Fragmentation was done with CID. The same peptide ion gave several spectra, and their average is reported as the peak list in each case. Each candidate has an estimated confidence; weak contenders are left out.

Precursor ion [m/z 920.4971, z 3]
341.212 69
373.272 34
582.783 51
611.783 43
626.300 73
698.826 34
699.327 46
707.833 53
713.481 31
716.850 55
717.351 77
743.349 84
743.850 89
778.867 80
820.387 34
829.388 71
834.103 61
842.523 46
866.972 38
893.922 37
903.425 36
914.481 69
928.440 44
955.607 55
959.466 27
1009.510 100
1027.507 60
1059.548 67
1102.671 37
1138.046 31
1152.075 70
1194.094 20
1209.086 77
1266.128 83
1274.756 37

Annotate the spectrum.
341.212 internal-NLL; 373.272 y3; 582.783 b10++; 626.300 b11++; 698.826 b12-H2O++; 699.327 b12-H2O++ iso1; 707.833 b12++; 713.481 y6; 743.349 b13++; 743.850 b13++ iso1; 778.867 b14++; 820.387 b15-H2O++; 842.523 y7; 866.972 y15++; 893.922 b16-H2O++; 914.481 p-H2O+++; 928.440 b8; 955.607 y8; 959.466 b17++; 1027.507 b9; 1102.671 y9; 1194.094 b21++; 1274.756 y11

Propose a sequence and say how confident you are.
1. FLTHESNVVHSYAATFIENLLIIK (prob. 0.99)

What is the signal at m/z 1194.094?
Ion: b21++. m/z: 1194.094. Corresponds to the first 21 residues (FLTHESNVVHSYAATFIENLL), charge 2+.

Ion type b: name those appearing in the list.
b8, b9, b10, b11, b12, b13, b14, b17 and b21.

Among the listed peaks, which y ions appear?
y3, y6, y7, y8, y9, y11 and y15.